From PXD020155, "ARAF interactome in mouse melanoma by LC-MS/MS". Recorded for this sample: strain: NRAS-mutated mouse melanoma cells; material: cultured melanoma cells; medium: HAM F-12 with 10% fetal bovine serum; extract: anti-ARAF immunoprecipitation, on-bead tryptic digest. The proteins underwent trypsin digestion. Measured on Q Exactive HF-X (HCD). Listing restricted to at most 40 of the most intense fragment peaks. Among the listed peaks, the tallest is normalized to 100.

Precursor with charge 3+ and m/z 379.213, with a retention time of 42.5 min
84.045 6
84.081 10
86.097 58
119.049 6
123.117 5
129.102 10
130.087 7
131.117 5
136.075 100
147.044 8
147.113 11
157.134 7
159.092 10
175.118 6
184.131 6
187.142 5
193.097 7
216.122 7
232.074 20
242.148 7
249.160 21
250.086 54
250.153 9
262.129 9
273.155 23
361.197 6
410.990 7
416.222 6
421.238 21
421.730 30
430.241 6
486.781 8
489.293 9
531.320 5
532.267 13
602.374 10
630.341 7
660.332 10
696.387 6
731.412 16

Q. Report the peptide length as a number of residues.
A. It has 8 residues.

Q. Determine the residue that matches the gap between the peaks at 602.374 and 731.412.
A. The step is 129.038; glutamate (E) has residue mass 129.043 and matches it.

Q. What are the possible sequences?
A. YIQELWRK
Confidence: secure

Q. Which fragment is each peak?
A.
- Imm-E-18, 84.045
- Imm-K-17, 84.081
- Imm-L/I, 86.097
- y1-18, 129.102
- y1-17, 130.087
- Imm-Y, 136.075
- y1, 147.113
- Imm-W, 159.092
- int. IQ, 242.148
- a2, 249.160
- y6-18^2, 421.238
- y6-17^2, 421.730
- y6^2, 430.241
- y7^2, 486.781
- y3, 489.293
- y4, 602.374
- y5, 731.412

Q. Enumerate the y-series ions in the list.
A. y1, y3, y4, y5, y6 and y7.

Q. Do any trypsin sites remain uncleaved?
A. 1 left uncut: after R7.